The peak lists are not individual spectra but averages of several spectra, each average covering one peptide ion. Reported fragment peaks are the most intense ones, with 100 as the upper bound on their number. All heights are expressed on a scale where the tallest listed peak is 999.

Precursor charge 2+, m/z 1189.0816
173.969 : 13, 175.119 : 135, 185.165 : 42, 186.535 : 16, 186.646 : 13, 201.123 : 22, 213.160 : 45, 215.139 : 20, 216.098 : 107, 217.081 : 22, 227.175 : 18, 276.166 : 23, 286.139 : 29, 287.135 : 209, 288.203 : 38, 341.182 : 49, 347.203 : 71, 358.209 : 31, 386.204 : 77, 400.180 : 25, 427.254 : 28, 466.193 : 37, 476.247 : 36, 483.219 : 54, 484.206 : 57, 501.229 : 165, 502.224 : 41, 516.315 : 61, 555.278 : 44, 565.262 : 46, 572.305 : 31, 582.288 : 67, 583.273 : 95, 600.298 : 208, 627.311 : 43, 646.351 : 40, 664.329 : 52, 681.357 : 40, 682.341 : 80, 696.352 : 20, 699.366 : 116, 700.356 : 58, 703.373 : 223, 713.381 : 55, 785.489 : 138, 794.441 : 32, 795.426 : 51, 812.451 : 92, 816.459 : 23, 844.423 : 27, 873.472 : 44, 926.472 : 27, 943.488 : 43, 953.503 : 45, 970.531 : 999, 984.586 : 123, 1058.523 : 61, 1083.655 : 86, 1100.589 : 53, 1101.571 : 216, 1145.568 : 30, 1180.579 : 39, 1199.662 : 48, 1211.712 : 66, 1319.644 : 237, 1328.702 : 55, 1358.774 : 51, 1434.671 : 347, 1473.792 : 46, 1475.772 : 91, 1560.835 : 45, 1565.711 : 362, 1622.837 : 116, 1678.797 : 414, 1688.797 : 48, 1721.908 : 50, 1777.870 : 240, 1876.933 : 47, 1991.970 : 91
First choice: TNAVDVVLMDMSMPGIGGLEATR
Estimated confidence: very high
Could also be: -
Matched intensity: 76%; Bond coverage: 19 of 22; Source protein: Response regulator UvrY (uvrY, P0AED5); Protein positions: 45-67; Order not fixed by the main ion series: T1-N2, M11-S12, G18-L19
Assignments: y1 = 175.119, internal VL-CO = 185.165, internal VL = 213.160, b2 = 216.098, y2 = 276.166, internal AVD = 286.139, b3 = 287.135, y3 = 347.203, a4 = 358.209, b4 = 386.204, internal NAVD = 400.180, internal DVVL = 427.254, y4 = 476.247, b5-H2O = 483.219, b5-NH3 = 484.206, b5 = 501.229, b5 isotope = 502.224, y5-NH3 = 572.305, b6-H2O = 582.288, b6-NH3 = 583.273, b6 = 600.298, y6 = 646.351, b7-H2O = 681.357, b7-NH3 = 682.341, b7 = 699.366, y7 = 703.373, b8-H2O = 794.441, b8-NH3 = 795.426, b8 = 812.451, y8 = 816.459, y9 = 873.472, b9-NH3 = 926.472, b9 = 943.488, y10-NH3 = 953.503, y10 = 970.531, b10 = 1058.523, y11 = 1101.571, y13 = 1319.644, y14 = 1434.671, y15 = 1565.711, y16 = 1678.797, y17 = 1777.870, y18 = 1876.933, y19 = 1991.970

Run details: The sample derives from Escherichia coli. Fragmentation used: HCD.